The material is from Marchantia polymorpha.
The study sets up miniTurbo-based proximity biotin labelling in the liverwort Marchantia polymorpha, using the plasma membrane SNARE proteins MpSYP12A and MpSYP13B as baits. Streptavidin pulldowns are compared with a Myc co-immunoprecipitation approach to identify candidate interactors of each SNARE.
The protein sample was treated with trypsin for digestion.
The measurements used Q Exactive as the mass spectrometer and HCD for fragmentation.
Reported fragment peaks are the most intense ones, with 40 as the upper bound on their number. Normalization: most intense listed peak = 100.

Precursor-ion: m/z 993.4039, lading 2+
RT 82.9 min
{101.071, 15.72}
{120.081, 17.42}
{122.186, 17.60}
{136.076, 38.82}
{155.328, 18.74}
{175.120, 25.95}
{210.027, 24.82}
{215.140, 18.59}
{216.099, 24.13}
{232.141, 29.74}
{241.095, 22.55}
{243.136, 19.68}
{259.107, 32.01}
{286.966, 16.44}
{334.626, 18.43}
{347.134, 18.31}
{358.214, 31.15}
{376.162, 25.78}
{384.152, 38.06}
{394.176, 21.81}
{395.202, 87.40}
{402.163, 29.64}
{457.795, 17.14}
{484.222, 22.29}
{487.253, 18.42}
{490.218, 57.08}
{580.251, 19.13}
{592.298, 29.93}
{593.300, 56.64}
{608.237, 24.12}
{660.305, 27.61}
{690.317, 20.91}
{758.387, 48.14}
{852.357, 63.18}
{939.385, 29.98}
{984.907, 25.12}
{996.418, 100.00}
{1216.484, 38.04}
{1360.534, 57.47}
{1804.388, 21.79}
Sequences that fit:
  GGGSYGFGSGYGSGGGGGGDYGR [good]
Mods: none; Formula: C83H112N26O32; Calculated mass: 1984.7936 Da; Precursor mass error: -0.2 ppm; Cleavages seen: 10 of 22; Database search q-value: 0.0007; Observed mass: 1984.793 Da; Order taken from the database: G1-S4, Y5-F7, G8-S9, G14-D20
Labelled peaks:
120.081: immonium F
136.076: immonium Y
175.120: y(1)
232.141: y(2)
241.095: b(4)-18
259.107: b(4)
395.202: y(3)
580.251: y(13)^2
608.237: b(7)-18
852.357: y(10)
939.385: y(11)
984.907: p-17^2
996.418: y(12)
1216.484: y(14)
1360.534: y(16)